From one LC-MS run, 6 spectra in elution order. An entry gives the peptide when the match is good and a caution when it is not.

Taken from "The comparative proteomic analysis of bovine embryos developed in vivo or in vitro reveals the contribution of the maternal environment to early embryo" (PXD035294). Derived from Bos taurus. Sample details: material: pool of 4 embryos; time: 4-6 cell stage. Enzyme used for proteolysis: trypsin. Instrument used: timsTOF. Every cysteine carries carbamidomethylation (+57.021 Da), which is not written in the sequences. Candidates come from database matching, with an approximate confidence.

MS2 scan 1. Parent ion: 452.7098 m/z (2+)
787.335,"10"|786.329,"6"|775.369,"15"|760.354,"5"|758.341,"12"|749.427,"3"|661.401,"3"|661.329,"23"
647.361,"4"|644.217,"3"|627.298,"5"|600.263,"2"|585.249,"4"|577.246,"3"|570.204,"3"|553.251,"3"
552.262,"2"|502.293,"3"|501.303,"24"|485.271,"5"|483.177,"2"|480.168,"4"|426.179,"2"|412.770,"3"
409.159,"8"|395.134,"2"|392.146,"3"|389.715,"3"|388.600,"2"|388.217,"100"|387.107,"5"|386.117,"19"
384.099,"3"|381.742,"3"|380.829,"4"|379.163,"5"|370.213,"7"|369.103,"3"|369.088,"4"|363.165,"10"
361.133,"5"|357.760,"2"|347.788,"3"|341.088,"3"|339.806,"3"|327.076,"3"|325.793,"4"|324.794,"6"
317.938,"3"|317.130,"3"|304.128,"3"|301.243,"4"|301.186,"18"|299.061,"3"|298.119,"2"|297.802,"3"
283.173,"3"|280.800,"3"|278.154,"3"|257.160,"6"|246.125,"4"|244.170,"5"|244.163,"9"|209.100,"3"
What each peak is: y2 (244.163) | y3 (301.186) | y4 (388.217) | y5 (501.303) | y6 (661.329) | y7 (775.369) | y3-H2O (283.173) | y4-H2O (370.213) | y7-NH3 (758.341) | b3-H2O (386.117)
Possible sequences:
* ENCISGPK, almost certain
Calculated monoisotopic mass: 903.4120 Da
Protein's organism: Bos taurus
Residues whose order the peaks leave open: P7-K8

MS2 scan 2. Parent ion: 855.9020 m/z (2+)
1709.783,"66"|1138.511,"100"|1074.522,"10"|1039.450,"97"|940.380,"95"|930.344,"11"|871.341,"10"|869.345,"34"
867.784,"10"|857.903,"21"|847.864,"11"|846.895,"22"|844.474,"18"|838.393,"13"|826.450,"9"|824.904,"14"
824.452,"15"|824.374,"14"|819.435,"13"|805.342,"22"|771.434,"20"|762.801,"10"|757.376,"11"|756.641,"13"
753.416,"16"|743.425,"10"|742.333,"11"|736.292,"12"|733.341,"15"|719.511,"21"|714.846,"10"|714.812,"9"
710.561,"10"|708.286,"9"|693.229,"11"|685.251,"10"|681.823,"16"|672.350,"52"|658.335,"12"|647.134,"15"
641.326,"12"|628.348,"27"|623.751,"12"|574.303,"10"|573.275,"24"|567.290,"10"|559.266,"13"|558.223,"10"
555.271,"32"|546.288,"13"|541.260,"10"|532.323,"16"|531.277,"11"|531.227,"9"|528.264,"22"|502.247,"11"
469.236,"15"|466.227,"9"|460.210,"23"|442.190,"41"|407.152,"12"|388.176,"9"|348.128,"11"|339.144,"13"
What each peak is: y8 (869.345) | y9 (940.380) | y10 (1039.450) | y11 (1138.511) | b5 (460.210) | b7 (672.350) | b8 (771.434) | y8-CH4SO (805.342) | y11-CH4SO (1074.522) | b5-H2O (442.190) | b6-H2O (555.271) | b8-H2O (753.416) | b9-H2O (824.452) | a8 (743.425) | parent-H2O^2+ (846.895)
Possible sequences:
* IGDSSIVVAGGM[+15.9949]ENMSK, about even
* IGDSSIVVAGGMENM[+15.9949]SK, less likely
Same sequence; the site is what is uncertain.
Protein's organism: Bos taurus

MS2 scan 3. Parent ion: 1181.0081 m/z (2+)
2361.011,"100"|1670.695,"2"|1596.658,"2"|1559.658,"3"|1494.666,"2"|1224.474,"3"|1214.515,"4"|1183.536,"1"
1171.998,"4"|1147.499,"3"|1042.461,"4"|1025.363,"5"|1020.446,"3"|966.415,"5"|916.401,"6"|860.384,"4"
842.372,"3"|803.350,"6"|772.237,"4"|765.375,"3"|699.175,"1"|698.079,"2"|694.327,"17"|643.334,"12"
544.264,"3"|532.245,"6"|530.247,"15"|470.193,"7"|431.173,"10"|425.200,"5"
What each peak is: y5 (694.327) | y6 (765.375) | y10 (1214.515) | y16^2+ (916.401) | b4 (431.173) | b5 (530.247) | b6 (643.334) | b7 (803.350) | b8 (860.384) | b11 (1147.499) | b15 (1596.658) | y14-CH4SO (1494.666) | b8-H2O (842.372) | parent-H2O^2+ (1171.998) | parent (2361.011)
Possible sequences:
* DSEVVLCGGTESM[+15.9949]SQAPYCVR, highly likely
Calculated monoisotopic mass: 2360.0083 Da
Protein's organism: Bos taurus
Residues whose order the peaks leave open: D1-V4, G9-E11, S12-Q15, P17-R21

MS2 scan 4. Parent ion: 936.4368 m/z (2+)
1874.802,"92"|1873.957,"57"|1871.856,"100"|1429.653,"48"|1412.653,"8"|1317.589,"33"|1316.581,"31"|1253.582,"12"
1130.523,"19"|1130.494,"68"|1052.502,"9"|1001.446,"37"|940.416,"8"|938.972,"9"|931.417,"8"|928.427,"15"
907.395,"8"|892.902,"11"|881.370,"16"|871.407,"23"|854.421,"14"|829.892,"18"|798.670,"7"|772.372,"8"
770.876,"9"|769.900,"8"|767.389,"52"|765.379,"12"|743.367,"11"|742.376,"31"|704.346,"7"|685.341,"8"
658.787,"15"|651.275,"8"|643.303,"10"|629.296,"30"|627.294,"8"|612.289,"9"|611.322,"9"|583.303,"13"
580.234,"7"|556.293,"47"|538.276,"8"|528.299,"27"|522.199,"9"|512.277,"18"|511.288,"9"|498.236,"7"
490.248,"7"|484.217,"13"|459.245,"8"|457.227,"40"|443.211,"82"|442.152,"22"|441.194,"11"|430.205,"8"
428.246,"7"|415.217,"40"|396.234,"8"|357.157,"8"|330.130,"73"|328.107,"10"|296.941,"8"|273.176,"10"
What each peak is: y5 (583.303) | y7 (767.389) | y8 (854.421) | y9 (1001.446) | y10 (1130.494) | y11 (1316.581) | y11^2+ (658.787) | y12 (1429.653) | b3 (330.130) | b4 (443.211) | b5 (556.293) | b6 (742.376) | b7 (871.407) | y12-NH3 (1412.653) | b5-H2O (538.276) | a4 (415.217) | a5 (528.299) | parent (1871.856) | int(DDII) (457.227) | y11 iso1 (1317.589)
Possible sequences:
* VDDIIWEM[+15.9949]SPSSTFTK, almost certain
Calculated monoisotopic mass: 1870.8659 Da
Protein's organism: Bos taurus
Residues whose order the peaks leave open: V1-D3, P10-S11, S12-K16

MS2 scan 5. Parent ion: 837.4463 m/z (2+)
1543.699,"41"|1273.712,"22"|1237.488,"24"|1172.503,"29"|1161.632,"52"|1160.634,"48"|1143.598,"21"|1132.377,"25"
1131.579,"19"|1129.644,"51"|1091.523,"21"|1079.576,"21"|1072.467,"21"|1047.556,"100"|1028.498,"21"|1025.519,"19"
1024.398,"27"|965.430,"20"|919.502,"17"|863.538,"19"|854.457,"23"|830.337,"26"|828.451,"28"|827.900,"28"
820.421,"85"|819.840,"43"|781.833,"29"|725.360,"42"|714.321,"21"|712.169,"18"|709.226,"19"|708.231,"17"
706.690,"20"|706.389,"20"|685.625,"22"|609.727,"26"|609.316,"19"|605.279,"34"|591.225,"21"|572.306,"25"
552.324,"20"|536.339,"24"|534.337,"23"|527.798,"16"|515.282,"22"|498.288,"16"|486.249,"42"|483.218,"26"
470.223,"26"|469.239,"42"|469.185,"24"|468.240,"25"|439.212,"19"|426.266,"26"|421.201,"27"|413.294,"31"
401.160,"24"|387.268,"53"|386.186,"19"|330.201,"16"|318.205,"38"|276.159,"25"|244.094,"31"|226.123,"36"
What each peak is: y3 (387.268) | y4 (534.337) | y6 (706.389) | y7 (820.421) | y8 (919.502) | y9 (1047.556) | y10 (1160.634) | y11 (1273.712) | b4 (401.160) | b8 (854.457) | b10 (1025.519) | y9-H2O^2+ (515.282) | y10-NH3 (1143.598) | y10-NH3^2+ (572.306) | b6-H2O (609.316) | parent-H2O^2+ (828.451) | int(ALLQ) (426.266) | y10 iso1 (1161.632)
Possible sequences:
* EAEALLQVNGDFLVR, almost certain
Calculated monoisotopic mass: 1672.8784 Da
Protein's organism: Bos taurus
Residues whose order the peaks leave open: E1-A4, L13-R15

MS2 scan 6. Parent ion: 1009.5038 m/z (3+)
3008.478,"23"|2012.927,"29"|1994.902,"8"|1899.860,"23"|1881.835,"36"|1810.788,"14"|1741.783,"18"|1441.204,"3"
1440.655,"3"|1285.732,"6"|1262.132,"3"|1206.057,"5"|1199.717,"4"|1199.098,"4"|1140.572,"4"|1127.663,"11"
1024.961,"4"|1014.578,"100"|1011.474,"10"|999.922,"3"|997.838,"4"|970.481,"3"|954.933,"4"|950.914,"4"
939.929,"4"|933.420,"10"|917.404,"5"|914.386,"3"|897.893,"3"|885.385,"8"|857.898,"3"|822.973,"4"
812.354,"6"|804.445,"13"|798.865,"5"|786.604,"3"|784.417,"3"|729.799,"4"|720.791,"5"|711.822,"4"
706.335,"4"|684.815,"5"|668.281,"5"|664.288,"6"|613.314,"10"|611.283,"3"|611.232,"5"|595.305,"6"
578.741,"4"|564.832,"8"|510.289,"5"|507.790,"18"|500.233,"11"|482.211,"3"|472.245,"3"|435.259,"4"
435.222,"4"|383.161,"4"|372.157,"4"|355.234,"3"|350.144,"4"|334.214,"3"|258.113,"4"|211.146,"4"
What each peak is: y8 (804.445) | y10 (1014.578) | y10^2+ (507.790) | y11 (1127.663) | y13 (1285.732) | b5 (500.233) | b6 (613.314) | b11^2+ (611.283) | b12^2+ (684.815) | b16 (1741.783) | b18 (1899.860) | b19 (2012.927) | y23-NH3^2+ (1199.098) | b6-H2O (595.305) | b15-NH3^2+ (812.354) | b17-H2O (1810.788) | b18-H2O (1881.835) | b19-H2O (1994.902) | int(PDH) (350.144) | int(PIGEI) (510.289)
Possible sequences:
* EAEAVIPDHCVFASNTSALPIGEIATVSK, highly likely
Calculated monoisotopic mass: 3025.5067 Da
Residues whose order the peaks leave open: E1-V5, P7-V11, A13-T16, S17-A18, P20-I21, G22-K29